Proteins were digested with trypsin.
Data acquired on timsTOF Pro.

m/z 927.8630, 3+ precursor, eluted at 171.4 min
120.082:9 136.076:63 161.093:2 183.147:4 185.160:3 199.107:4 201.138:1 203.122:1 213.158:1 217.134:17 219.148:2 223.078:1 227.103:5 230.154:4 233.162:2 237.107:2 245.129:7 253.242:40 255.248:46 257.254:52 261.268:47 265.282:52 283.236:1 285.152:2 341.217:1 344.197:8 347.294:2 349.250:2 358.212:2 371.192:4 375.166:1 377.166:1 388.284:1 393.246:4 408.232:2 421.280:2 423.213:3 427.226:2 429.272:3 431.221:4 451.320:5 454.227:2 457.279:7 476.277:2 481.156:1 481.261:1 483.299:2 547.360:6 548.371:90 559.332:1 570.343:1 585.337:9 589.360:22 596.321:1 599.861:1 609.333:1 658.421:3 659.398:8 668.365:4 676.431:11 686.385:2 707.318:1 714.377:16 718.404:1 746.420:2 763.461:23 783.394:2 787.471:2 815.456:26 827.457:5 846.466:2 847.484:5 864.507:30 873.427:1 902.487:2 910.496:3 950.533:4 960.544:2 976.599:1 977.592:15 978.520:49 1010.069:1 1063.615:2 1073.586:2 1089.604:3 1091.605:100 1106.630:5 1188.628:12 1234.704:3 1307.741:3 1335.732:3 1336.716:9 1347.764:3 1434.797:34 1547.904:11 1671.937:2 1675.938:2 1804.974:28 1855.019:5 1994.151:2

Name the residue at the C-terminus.
Lysine (K).

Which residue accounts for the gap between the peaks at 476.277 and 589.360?
Observed difference: 113.083. Matching residue: leucine or isoleucine (L/I). Residue mass: 113.084.

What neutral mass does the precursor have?
2780.567 Da, calculated as (m/z − 1.00728) × 3.

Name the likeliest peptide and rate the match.
[+304.2071]-GNLPEYLPFVLQEITSQPK[+304.2071] [confident, 99%]

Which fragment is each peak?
{"120.082": "immonium F", "136.076": "immonium Y", "199.107": "internal-PE-CO", "213.158": "internal-VL", "217.134": "internal-PF-CO", "227.103": "internal-PE", "245.129": "internal-PF", "341.217": "internal-VLQ", "344.197": "internal-PFV", "358.212": "internal-LPF", "371.192": "internal-LQE", "451.320": "y1", "454.227": "internal-NLPE", "457.279": "internal-LPFV", "476.277": "b2", "548.371": "y2", "585.337": "internal-PFVLQ", "589.360": "b3", "609.333": "y8-NH3^2", "658.421": "y3-H2O", "659.398": "y3-NH3", "676.431": "y3", "714.377": "internal-PFVLQE", "763.461": "y4", "815.456": "b5", "847.484": "y5-NH3", "864.507": "y5", "977.592": "y6", "978.520": "b6", "1063.615": "a7", "1073.586": "b7-H2O", "1089.604": "y7-NH3", "1091.605": "b7", "1106.630": "y7", "1234.704": "y8", "1335.732": "b9", "1347.764": "y9", "1434.797": "b10", "1675.938": "b12", "1804.974": "b13"}

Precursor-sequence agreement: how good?
The m/z should be 927.8609 in theory, so the error is +2.2 ppm.

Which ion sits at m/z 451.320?
m/z 451.320 is due to y1, that is, the last residue (K), charge 1+.

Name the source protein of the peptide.
Cullin-associated NEDD8-dissociated protein 1 isoform X2 (Cand1, A0A9J7F529), residues 886 to 904 (shared; other genes: 1).